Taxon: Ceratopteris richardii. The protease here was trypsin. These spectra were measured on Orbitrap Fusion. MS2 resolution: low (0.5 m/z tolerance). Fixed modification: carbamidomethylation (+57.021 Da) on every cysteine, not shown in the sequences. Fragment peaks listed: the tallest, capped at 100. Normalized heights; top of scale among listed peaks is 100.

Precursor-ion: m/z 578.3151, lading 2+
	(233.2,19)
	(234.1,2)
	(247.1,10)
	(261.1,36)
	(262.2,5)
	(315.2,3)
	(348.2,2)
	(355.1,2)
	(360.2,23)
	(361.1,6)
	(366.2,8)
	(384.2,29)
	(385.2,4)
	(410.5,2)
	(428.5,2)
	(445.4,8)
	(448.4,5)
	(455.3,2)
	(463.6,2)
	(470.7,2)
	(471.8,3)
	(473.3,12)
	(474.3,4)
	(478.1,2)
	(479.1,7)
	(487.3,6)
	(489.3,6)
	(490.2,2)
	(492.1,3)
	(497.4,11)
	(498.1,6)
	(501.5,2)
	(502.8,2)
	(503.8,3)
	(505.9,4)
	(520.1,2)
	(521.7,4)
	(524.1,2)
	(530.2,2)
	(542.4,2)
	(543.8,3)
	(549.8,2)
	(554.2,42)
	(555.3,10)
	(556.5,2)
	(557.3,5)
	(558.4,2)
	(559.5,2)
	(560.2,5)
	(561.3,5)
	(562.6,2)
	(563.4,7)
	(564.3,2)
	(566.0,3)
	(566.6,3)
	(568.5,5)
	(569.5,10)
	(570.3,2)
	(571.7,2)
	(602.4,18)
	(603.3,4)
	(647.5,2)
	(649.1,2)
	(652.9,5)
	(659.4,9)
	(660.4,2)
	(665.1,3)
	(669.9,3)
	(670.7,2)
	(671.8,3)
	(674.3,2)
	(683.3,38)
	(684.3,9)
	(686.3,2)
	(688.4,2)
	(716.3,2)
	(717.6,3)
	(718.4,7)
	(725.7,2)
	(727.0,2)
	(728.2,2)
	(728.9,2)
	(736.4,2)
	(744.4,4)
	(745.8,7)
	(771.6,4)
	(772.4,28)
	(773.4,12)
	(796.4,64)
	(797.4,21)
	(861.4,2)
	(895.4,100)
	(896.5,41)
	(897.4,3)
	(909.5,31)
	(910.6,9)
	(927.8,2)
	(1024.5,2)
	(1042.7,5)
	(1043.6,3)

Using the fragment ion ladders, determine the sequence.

Neutral mass 1154.616 Da (precursor m/z 578.3151, 2+).

y-ion series, C-terminus onward, starting at 19.018 (water plus a proton):
y2 247.1: +228.1 = a gap (could be D + L/I, or E + V, or M + P, or N + N, in either order)
y3 384.2: +137.1 = H
y4 497.4: +113.2 = L/I
y5 554.2: +56.8 = G
y6 683.3: +129.1 = E
y7 796.4: +113.1 = L/I
y8 895.4: +99.0 = V
The last y ion falls 260.2 short of MH+, which corresponds to a gap (could be E + M, or F + L/I, or L/I + M(+15.99), or P + Y, in either order)

The b series goes from the N-terminus, and its starting value is a proton (1.007):
b2 261.1: +260.1 = a gap (could be E + M, or F + L/I, or L/I + M(+15.99), or P + Y, in either order)
b3 360.2: +99.1 = V
b4 473.3: +113.1 = L/I
b5 602.4: +129.1 = E
b6 659.4: +57.0 = G
b7 772.4: +113.0 = L/I
b8 909.5: +137.1 = H
Last b ion to whole peptide (MH+, less water): 228.1 = a gap (could be D + L/I, or E + V, or M + P, or N + N, in either order)

The steps fix {260.1}VLEGLH{228.1}, where a mass stands for residues that they leave open. I and L are not distinguished.

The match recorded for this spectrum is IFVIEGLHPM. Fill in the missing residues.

IF accounts for the 260.1 gap (calc. 260.152).
PM accounts for the 228.1 gap (calc. 228.093).
Its calculated mass is 1154.616 Da, and the precursor gives 1154.616.

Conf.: 0.99
Fragment annotation:
  233.2 a2
  247.1 y2
  261.1 b2
  360.2 b3
  361.1 b3 iso1
  366.2 y3-H2O
  384.2 y3
  385.2 y3 iso1
  445.4 a4
  473.3 b4
  474.3 b4 iso1
  497.4 y4
  554.2 y5
  555.3 y5 iso1
  569.5 parent-H2O++
  602.4 b5
  603.3 b5 iso1
  659.4 b6
  660.4 b6 iso1
  683.3 y6
  684.3 y6 iso1
  744.4 a7
  772.4 b7
  773.4 b7 iso1
  796.4 y7
  797.4 y7 iso1
  895.4 y8
  896.5 y8 iso1
  909.5 b8
  910.6 b8 iso1